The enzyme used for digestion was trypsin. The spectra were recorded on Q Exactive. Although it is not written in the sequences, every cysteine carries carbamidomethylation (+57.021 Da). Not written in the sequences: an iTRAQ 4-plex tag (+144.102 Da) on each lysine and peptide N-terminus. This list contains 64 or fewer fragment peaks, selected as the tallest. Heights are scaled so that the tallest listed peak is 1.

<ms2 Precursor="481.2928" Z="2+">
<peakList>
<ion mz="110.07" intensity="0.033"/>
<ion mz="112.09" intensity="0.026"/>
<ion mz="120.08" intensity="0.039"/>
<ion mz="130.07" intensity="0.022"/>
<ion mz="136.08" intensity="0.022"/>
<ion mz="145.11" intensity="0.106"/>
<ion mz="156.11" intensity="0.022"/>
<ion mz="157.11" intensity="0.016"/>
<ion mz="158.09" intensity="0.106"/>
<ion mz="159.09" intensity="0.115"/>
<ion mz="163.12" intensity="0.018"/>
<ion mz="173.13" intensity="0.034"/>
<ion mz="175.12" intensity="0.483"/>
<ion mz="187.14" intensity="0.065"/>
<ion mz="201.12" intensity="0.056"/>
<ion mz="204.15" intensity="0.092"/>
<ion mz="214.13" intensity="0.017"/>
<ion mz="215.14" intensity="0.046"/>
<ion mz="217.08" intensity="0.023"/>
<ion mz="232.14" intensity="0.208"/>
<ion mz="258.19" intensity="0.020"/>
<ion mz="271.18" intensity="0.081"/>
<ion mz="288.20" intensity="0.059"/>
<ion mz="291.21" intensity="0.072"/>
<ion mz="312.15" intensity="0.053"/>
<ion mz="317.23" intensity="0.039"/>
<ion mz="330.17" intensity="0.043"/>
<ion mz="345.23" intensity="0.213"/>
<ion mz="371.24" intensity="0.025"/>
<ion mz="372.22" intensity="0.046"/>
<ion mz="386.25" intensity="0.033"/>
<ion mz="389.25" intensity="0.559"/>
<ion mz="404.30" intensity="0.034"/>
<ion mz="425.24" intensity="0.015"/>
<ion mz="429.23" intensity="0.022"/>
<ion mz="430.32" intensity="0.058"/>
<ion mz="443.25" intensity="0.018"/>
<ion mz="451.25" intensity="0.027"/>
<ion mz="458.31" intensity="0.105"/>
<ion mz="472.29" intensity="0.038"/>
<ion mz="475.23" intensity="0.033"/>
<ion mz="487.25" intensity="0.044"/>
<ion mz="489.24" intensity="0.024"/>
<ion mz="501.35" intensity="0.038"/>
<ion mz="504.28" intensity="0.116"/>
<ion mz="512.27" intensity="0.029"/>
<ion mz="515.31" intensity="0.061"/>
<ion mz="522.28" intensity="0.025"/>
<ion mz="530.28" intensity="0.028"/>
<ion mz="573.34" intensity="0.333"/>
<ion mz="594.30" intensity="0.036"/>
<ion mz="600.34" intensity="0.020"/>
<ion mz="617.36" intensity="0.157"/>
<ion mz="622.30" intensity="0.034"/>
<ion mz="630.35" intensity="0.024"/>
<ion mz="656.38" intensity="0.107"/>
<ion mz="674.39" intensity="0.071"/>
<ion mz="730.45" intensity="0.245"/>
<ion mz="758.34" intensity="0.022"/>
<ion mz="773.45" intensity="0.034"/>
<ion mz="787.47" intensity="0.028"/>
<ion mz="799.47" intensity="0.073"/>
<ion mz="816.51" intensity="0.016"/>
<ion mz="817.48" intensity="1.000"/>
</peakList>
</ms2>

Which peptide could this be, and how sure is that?
* SLLDTLR (firm)

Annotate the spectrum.
389.25 = y3, 175.12 = y1, 573.34 = b4, 730.45 = y6, 345.23 = b2, 232.14 = b1, 617.36 = y5, 504.28 = y4, 656.38 = b5-H2O, 145.11 = tag ion, 158.09 = y1-NH3, 458.31 = b3, 204.15 = a1, 271.18 = y2-NH3, 674.39 = b5, 187.14 = TL-CO internal, 288.20 = y2, 430.32 = a3, 312.15 = LDT-H2O internal, 372.22 = y3-NH3, 215.14 = TL internal, 487.25 = y4-NH3, 330.17 = LDT internal, 317.23 = a2, 472.29 = precursor-H2O^2, 787.47 = b6, 112.09 = immonium R-NH3, 371.24 = y3-H2O, 217.08 = DT internal, 600.34 = y5-NH3, 443.25 = LLDT internal, 157.11 = y1-H2O

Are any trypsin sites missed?
No missed cleavages.